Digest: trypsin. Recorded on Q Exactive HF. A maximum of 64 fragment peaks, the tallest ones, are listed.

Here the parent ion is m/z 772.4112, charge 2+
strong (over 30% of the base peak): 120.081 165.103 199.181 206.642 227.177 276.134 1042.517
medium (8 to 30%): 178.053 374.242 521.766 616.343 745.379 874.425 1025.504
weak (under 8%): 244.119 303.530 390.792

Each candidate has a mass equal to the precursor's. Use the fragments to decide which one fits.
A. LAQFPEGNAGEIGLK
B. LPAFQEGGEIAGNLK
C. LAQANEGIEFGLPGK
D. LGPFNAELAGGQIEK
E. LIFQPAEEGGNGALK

It's E: LIFQPAEEGGNGALK.

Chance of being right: 99%
Assigned peaks: 120.081 [F immonium] | 199.181 [a2] | 227.177 [b2] | 276.134 [int FQ] | 374.242 [b3] | 521.766 [y11 2+] | 616.343 [y7] | 745.379 [y8] | 874.425 [y9] | 1025.504 [b10-NH3] | 1042.517 [b10]